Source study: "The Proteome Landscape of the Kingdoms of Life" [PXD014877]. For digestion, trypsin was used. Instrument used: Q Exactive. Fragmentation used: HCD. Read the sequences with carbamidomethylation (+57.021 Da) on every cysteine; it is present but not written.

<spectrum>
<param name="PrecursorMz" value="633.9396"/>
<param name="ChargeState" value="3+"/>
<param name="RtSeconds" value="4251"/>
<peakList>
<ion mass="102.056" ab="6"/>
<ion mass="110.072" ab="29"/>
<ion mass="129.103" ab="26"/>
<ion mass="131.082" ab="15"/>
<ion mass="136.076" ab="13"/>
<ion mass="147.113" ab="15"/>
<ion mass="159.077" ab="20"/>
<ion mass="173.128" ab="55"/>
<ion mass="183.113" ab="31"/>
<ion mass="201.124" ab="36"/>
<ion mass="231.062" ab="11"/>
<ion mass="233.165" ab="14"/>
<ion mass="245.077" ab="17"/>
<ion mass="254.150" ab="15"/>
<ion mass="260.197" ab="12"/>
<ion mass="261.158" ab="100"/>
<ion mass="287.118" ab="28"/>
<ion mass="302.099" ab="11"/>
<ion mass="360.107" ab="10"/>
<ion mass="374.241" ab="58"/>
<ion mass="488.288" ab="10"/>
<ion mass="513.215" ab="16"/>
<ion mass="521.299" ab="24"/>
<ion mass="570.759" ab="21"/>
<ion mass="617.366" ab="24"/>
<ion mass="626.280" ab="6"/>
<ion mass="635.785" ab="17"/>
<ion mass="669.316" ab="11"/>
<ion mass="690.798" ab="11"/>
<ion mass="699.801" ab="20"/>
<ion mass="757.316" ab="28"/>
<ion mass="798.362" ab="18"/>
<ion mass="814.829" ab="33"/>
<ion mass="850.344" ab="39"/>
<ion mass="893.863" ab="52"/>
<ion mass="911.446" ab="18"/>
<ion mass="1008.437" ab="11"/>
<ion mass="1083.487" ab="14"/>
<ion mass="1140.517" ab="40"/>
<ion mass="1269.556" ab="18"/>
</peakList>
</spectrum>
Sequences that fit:
* LSADDEEGGDIERPEHM 0.99
Mods: none
Molecular formula: C76H118N22O33S
Theoretical neutral mass: 1898.7952 Da
Mass error: +0.9 ppm
Bonds covered: 13 of 16
Taxon: Gallus gallus
Measured neutral mass: 1898.797 Da
Cleavage: one end was not made by the enzyme
Order not shown by the fragments: G9-D10, P14-E15, H16-M17
Peak labels: y2 287.118 | y4 513.215 | y5 669.316 | y6 798.362 | y7 911.446 | y9 1083.487 | y10 1140.517 | y10++ 570.759 | y11 1269.556 | y12++ 699.801 | y13++ 757.316 | y14++ 814.829 | y15++ 850.344 | y16++ 893.863 | b2 201.124 | y11-H2O++ 626.280 | y12-H2O++ 690.798 | b2-H2O 183.113 | b3-H2O 254.150 | a2 173.128 | internal SA-CO 131.082 | internal SA 159.077 | internal DD 231.062 | internal DE 245.077 | internal ADD 302.099 | internal DDE 360.107 | imm E 102.056 | imm H 110.072